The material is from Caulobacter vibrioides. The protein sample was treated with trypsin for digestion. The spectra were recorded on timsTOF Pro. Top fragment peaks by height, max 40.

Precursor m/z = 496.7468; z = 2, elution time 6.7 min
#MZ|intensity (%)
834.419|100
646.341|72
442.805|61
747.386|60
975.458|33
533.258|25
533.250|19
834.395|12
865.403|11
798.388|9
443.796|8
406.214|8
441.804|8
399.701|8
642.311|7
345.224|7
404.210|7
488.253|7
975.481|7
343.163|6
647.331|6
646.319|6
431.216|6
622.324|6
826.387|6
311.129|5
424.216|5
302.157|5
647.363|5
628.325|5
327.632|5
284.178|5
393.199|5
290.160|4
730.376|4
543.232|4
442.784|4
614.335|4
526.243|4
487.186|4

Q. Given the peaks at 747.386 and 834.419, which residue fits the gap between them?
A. The peaks are 87.033 apart, matching serine (S) with residue mass 87.032.

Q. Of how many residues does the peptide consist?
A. The peptide is 10 residues long.

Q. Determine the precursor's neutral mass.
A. 991.479 Da, calculated as (m/z − 1.00728) × 2.

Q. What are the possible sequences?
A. SASTLEAEGK (99%)

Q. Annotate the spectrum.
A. 404.210: y4+, 431.216: int. STLE, 533.258: y5+, 628.325: y6-H2O+, 642.311: b7-H2O+, 646.341: y6+, 747.386: y7+, 834.419: y8+

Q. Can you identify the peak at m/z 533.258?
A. The signal at m/z 533.258 corresponds to y5+, namely the last 5 residues (EAEGK), charge 1+.

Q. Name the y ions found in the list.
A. y4, y5, y6, y7 and y8.

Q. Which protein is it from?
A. Large ribosomal subunit protein uL18 (rplR, Q9A8T7), residues 54 to 63.

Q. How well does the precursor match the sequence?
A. Error -3.2 ppm vs. calculated m/z 496.7484.